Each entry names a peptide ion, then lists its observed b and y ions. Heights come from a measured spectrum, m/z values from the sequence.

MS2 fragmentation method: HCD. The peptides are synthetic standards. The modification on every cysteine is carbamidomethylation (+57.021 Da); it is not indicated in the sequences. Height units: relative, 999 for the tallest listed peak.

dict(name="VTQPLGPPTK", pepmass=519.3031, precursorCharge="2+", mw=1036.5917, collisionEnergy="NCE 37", moz=[147.113,201.123,248.160,345.213,355.216,442.266,499.287,612.372,709.424,837.483,938.531], ab=[60,90,30,140,80,619,679,190,999,20,40], ion=["y1","b2","y2","y3","y7^2+","y4","y5","y6","y7","y8","y9"])

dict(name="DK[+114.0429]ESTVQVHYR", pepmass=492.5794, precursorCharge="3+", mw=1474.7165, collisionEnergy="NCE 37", moz=[175.119,238.124,287.658,338.182,351.688,358.172,401.222,451.746,475.241,487.215,495.262,559.783,574.310,675.294,702.368,774.363,801.437,902.484,989.516,1118.559], ab=[270,210,60,440,50,60,100,70,929,90,140,70,809,60,999,30,300,120,120,50], ion=["y1","y3^2+","y4^2+","y2","y5^2+","b2","y6^2+","y7^2+","y3","b3","y8^2+","y9^2+","y4","b5","y5","b6","y6","y7","y8","y9"])

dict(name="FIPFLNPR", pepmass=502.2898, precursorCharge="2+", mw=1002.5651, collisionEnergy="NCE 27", moz=[261.160,272.172,372.214,386.215,499.299,646.367,743.420], ab=[70,10,999,30,120,80,420], ion=["b2","y2","y6^2+","y3","y4","y5","y6"])

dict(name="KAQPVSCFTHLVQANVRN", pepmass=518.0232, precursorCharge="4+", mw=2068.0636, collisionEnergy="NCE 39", moz=[110.071,133.061,200.139,289.162,328.198,386.195,388.230,425.251,502.273,524.319,573.310,578.782,635.324,684.858,701.369,773.383,800.437,913.521,1019.498,1050.580], ab=[999,659,74,138,468,43,202,287,351,138,351,223,96,85,255,96,308,159,85,96], ion=["immonium H","y1","b2","y2","b3","b7^2+","y3","b4","y4","b5","y5","b10^2+","b11^2+","b12^2+","y6","y13^2+","y7","y8","b9","y9"])

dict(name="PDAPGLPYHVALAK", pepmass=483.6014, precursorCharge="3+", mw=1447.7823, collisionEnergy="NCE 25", moz=[147.113,213.087,218.150,284.124,319.703,331.234,402.271,438.198,449.761,474.732,501.340,506.303,524.267,534.814,551.282,559.785,583.340,616.327,618.859,638.398,651.846,676.372,801.462,811.398,898.515,1011.599,1068.620,1165.673], ab=[110,400,70,360,120,20,80,100,450,100,110,30,60,50,180,90,999,60,370,140,30,200,80,40,430,20,30,20], ion=["y1","b2","y2","b3","y6^2+","y3","y4","b5","y8^2+","b9^2+","y5","y9^2+","b10^2+","y10^2+","b6","b11^2+","y11^2+","b12^2+","y12^2+","y6","b13^2+","y13^2+","y7","b8","y8","y9","y10","y11"])

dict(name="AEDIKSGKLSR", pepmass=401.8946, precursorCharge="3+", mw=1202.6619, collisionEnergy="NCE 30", moz=[175.119,201.087,262.151,316.114,324.195,375.235,388.243,444.785,502.298,560.352,566.820,647.383,775.478], ab=[40,250,110,90,90,190,589,460,999,200,460,799,250], ion=["y1","b2","y2","b3","y6^2+","y3","y7^2+","y8^2+","y9^2+","y5","y10^2+","y6","y7"])

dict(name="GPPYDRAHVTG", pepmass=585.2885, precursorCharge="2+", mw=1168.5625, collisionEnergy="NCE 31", moz=[155.081,177.087,252.134,276.155,413.214,447.714,484.251,497.249,508.251,530.225,547.773,556.778,640.353,686.326,755.379,757.363,894.422,918.443,993.490,1015.496], ab=[420,110,50,50,40,749,10,869,110,30,310,190,80,20,90,90,220,160,30,999], ion=["b2","y2","b3","y3","y4","b8^2+","y5","b9^2+","y9^2+","b5","b10^2+","y10^2+","y6","b6","y7","b7","b8","y8","b9","y9"])

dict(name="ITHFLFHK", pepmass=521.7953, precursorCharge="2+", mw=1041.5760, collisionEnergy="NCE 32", moz=[147.113,215.139,284.172,352.198,414.729,431.240,448.742,465.253,499.266,544.324,612.350,691.393,759.419,828.452,896.478,929.499], ab=[999,180,260,210,739,150,40,450,190,180,100,450,130,260,60,80], ion=["y1","b2","y2","b3","y6^2+","y3","b7^2+","y7^2+","b4","y4","b5","y5","b6","y6","b7","y7"])

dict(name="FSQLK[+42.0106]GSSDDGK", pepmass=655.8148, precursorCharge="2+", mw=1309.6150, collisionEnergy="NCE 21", moz=[147.113,204.134,235.108,319.161,363.166,434.188,474.735,476.250,521.220,538.765,582.281,608.252,646.356,665.274,703.377,790.409,835.379,948.463,992.468,1076.522,1107.495,1163.554,1164.517], ab=[10,120,60,70,190,60,20,200,90,430,190,90,420,999,40,20,470,340,20,70,50,20,20], ion=["y1","y2","b2","y3","b3","y4","y9^2+","b4","y5","y10^2+","y11^2+","y6","b5","y7","b6","b7","y8","y9","b9","y10","b10","y11","b11"])

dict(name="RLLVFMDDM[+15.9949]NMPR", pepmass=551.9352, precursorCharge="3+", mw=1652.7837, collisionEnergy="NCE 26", moz=[175.119,270.192,272.172,332.649,383.277,390.162,403.212,447.676,482.345,517.255,586.730,629.413,664.291,691.817,760.454,779.317,875.481,894.344,990.508,1025.385], ab=[90,20,619,30,160,60,160,30,859,310,30,999,130,20,200,180,150,450,140,120], ion=["y1","b2","y2","y5^2+","b3","y6^2+","y3","y7^2+","b4","y4","y9^2+","b5","y5","b11^2+","b6","y6","b7","y7","b8","y8"])

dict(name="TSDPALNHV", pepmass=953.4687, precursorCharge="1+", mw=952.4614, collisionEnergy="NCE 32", moz=[255.145,304.114,369.188,401.167,472.204,482.272,553.309,585.288,650.362,699.331,765.389,836.390], ab=[639,70,460,50,200,100,50,200,999,170,50,200], ion=["y2","b3","y3","b4","b5","y4","y5","b6","y6","b7","y7","b8"])

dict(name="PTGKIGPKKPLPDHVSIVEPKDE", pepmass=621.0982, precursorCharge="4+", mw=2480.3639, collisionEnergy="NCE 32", moz=[148.060,199.108,256.129,263.087,384.224,390.242,391.182,443.934,454.290,488.235,489.621,497.308,522.644,525.607,551.654,554.330,559.358,576.798,589.349,617.278,622.372,665.398,682.838,700.056,716.346,733.928,739.380,740.435,761.762,779.477,783.462,787.907,795.444,826.978,829.430,883.520,907.572,916.462,933.054,997.575,1015.531,1152.589,1364.669], ab=[200,140,20,190,90,60,100,20,220,999,509,90,310,20,290,40,60,60,90,100,50,150,110,20,120,140,20,30,60,50,50,90,70,50,60,50,40,290,20,30,60,10,20], ion=["y1","b2","b3","y2","b4","b8^2+","y3","b13^3+","b9^2+","y4","b14^3+","b5","b15^3+","y14^3+","b16^3+","b6","b11^2+","y10^2+","b17^3+","y5","b18^3+","b13^2+","y12^2+","y19^3+","y6","b14^2+","y13^2+","b21^3+","y21^3+","b8","b15^2+","y14^2+","y22^3+","b16^2+","y7","b17^2+","b9","y8","b18^2+","b19^2+","y9","y10","y12"])